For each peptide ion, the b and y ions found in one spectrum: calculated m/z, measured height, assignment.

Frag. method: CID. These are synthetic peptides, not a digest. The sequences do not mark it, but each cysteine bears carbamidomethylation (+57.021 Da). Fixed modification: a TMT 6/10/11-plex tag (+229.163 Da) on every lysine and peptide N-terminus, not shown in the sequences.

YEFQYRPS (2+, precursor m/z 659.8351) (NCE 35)
203.1026	4	y2
359.2037	2	y3
393.2336	10	b1
522.2671	27	y4
558.7874	100	b6^2
607.3138	14	b7^2
650.3256	34	y5
669.3445	8	b3
797.3940	51	y6
926.4366	14	y7
960.4664	14	b5

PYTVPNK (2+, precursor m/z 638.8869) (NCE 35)
376.2757	12	y1
490.3187	15	y2
587.3714	100	y3
591.3340	34	b3
686.4398	15	y4
690.4024	45	b4
787.4551	13	b5
901.4981	3	b6
950.5508	4	y6

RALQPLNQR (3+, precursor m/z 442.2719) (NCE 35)
175.1190	22	y1
193.6393	8	b1^2
209.1139	2	y3^2
229.1579	8	b2^2
265.6559	1	y4^2
285.6999	14	b3^2
303.1775	7	y2
314.1823	25	y5^2
349.7292	68	b4^2
378.2116	2	y6^2
386.2713	3	b1
398.2556	29	b5^2
417.2205	33	y3
434.7536	4	y7^2
454.7976	39	b6^2
457.3084	2	b2
470.2722	5	y8^2
511.8191	47	b7^2
530.3045	17	y4
570.3925	17	b3
575.8483	50	b8^2
627.3573	100	y5
698.4510	11	b4
755.4158	3	y6
868.4999	3	y7
908.5879	1	b6
939.5370	2	y8
1022.6309	2	b7

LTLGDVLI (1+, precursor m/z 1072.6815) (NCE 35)
343.2543	6	b1
444.3019	10	b2
557.3860	12	b3
614.4075	8	b4
729.4344	100	b5
828.5028	76	b6
941.5869	75	b7

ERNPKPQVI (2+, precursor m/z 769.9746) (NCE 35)
359.2128	7	b1
456.2816	10	y4
515.3139	20	b2
542.3374	85	b5^2
590.8718	55	y8^2
629.3568	32	b3
654.8931	87	b7^2
704.4272	100	b8^2
726.4096	11	b4
813.5396	7	y5
910.5923	47	y6
1024.6353	22	y7
1083.6675	39	b5
1180.7202	8	b6
1308.7788	1	b7

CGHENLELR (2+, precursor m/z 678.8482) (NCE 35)
288.2030	56	y2
357.1656	6	b4^2
387.2112	2	y6^2
390.2009	18	b1
414.1870	35	b5^2
417.2456	5	y3
447.2223	10	b2
470.7290	29	b6^2
484.2514	2	y8^2
530.3297	6	y4
535.2504	61	b7^2
584.2812	22	b3
591.7924	23	b8^2
644.3726	45	y5
713.3239	32	b4
773.4152	13	y6
827.3668	17	b5
910.4741	10	y7
940.4508	15	b6
967.4955	31	y8
1069.4934	100	b7
1182.5775	24	b8

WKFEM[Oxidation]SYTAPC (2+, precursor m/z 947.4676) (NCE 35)
276.1013	7	y2
347.1384	2	y3
598.8306	1	b5^2
642.3466	2	b6^2
723.8782	12	b7^2
773.5074	5	b2
774.4020	36	b8^2
809.9207	100	b9^2
858.4470	6	b10^2
920.5758	2	b3
1049.6184	3	b4
1196.6538	1	b5
1446.7491	3	b7
1547.7969	3	b8
1618.8340	17	b9

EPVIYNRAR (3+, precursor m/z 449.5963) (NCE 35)
175.1190	13	y1
246.1561	8	y2
258.6537	6	y4^2
340.1854	7	y5^2
359.2128	43	b1
396.7274	80	y6^2
456.2656	16	b2
494.7880	100	y8^2
516.3001	13	y4
551.3163	67	b7^2
555.3340	76	b3
586.8349	48	b8^2
668.4180	34	b4
679.3634	10	y5
792.4475	2	y6
831.4814	3	b5
945.5243	1	b6

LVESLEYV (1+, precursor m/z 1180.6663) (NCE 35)
343.2543	3	b1
442.3227	10	b2
571.3653	23	b3
658.3973	21	b4
771.4814	26	b5
900.5240	96	b6
1063.5873	100	b7

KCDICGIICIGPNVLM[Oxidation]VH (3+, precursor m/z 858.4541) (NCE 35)
255.1452	3	y2
402.1806	6	y3
431.7465	29	b3^2
488.2885	6	b4^2
515.2646	6	y4
568.3038	13	b5^2
587.4281	3	b1
596.8146	42	b6^2
653.3566	94	b7^2
709.8986	100	b8^2
719.8809	6	y13^2
728.3760	6	y6
747.4587	3	b2
789.9139	87	b9^2
825.4287	19	y7
846.4560	29	b10^2
862.4857	6	b3
874.9667	61	b11^2
882.4502	35	y8
975.5698	6	b4
980.5146	23	b13^2
995.5342	13	y9
1030.0488	32	b14^2
1086.5908	3	b15^2
1155.5649	13	y10
1209.6427	6	b17^2
1268.6489	10	y11
1305.7059	6	b7
1418.7900	6	b8

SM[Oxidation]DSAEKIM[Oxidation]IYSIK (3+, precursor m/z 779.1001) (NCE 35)
376.2757	4	y1
579.2646	9	b3
668.8628	9	b8^2
735.4619	4	y8^2
737.3337	100	b5
739.4551	4	y4
742.3805	4	b9^2
879.0178	9	y11^2
880.4542	4	b11^2

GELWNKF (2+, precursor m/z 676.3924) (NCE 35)
287.1917	14	b1
416.2343	86	b2
523.3442	34	y2
529.3184	62	b3
533.3002	2	y6^2
593.8528	100	b6^2
637.3871	68	y3
715.3976	36	b4
823.4664	73	y4
829.4406	35	b5
936.5505	68	y5
1065.5930	13	y6